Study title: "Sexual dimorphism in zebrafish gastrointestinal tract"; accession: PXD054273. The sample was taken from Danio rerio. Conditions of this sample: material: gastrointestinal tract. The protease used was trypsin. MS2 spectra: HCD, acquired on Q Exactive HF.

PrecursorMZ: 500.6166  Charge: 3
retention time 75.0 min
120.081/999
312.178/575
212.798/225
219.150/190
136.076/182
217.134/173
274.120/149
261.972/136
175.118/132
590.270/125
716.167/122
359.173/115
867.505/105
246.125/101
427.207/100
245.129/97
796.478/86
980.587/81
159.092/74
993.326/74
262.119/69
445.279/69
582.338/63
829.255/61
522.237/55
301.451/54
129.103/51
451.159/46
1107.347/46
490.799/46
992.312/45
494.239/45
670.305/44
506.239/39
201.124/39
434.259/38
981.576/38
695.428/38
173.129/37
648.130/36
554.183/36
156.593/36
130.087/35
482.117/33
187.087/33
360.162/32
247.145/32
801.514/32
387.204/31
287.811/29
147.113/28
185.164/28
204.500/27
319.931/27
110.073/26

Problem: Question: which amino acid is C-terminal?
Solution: That is lysine (K).

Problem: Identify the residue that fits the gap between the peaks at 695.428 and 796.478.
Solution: The gap amounts to 101.050; the matching residue is threonine (T) at residue mass 101.048.

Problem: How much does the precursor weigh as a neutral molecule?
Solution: 1498.828 Da. Working: subtract the proton mass 1.00728 from the m/z, then multiply by 3.

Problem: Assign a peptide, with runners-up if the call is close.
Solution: VFSWLATLHGGAIK 0.99

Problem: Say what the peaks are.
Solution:
| m/z | ion |
|---|---|
| 147.113 | y1 |
| 445.279 | y5 |
| 582.338 | y6 |
| 695.428 | y7 |
| 796.478 | y8 |
| 867.505 | y9 |
| 434.259 | y9++ |
| 980.587 | y10 |
| 490.799 | y10++ |
| 247.145 | b2 |
| 129.103 | y1-H2O |
| 130.087 | y1-NH3 |
| 219.150 | a2 |
| 387.204 | internal-SWL |
| 110.073 | imm H |
| 120.081 | imm F |
| 159.092 | imm W |

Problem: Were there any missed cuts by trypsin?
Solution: Zero.

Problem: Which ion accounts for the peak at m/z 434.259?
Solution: Identity of m/z 434.259: y9++ - the last 9 residues (ATLHGGAIK), charge 2+.

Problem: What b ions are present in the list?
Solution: b2.

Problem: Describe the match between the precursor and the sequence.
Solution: The calculated value is m/z 500.6172, and the resulting error is -1.1 ppm.